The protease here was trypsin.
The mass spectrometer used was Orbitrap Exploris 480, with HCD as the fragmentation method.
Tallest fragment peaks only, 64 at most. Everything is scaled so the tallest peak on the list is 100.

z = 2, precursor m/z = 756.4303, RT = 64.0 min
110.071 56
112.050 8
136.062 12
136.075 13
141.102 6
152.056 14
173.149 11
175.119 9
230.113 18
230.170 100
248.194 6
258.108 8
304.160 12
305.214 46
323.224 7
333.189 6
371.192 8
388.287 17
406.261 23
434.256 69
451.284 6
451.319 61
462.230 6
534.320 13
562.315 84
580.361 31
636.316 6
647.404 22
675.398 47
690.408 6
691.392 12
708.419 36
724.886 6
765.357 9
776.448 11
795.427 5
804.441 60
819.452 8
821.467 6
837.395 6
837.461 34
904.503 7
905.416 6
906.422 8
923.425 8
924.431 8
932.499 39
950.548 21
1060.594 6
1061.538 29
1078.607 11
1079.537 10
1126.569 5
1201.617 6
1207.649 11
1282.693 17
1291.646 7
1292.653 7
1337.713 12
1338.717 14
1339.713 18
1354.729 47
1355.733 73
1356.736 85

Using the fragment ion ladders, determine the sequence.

The precursor at m/z 756.4303, charge 2+, has a neutral mass of 1510.846 Da.

From a start of water plus a proton (19.018), the y ions read from the C-terminal end:
y1 451.319: +432.301 = K(+304.21)
y2 580.361: +129.042 = E
y3 708.419: +128.058 = Q
y4 837.461: +129.042 = E
y5 950.548: +113.087 = L/I
y6 1078.607: +128.059 = Q
How far from the last y ion to MH+? 433.25 = E with the terminal +304.21

b ions: N-terminus first, starting mass one proton (1.007):
b1 434.256: +433.249 = E with the terminal +304.21
b2 562.315: +128.059 = Q
b3 675.398: +113.083 = L/I
b4 804.441: +129.043 = E
b5 932.499: +128.058 = Q
b6 1061.538: +129.039 = E
Subtract the last b ion from the whole peptide (MH+, less water): 432.30 = K(+304.21)

The peptide in the match is (+304.21)-EQLEQEK(+304.21), at 1510.849 Da by calculation. The ladders do not distinguish L from I.

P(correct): 99%
Fragment ions: y1 451.319; y2 580.361; y3 708.419; y4 837.461; y5 950.548; y6 1078.607; b1 434.256; b2 562.315; b3 675.398; b4 804.441; b5 932.499; b6 1061.538; y3-H2O 690.408; y3-NH3 691.392; y4-H2O 819.452; y6-H2O 1060.594; a1 406.261; a2 534.320; a3 647.404; a4 776.448; a5 904.503; internal EQ-CO 230.113; internal EQ 258.108; internal QLE 371.192; cleaved tag 305.214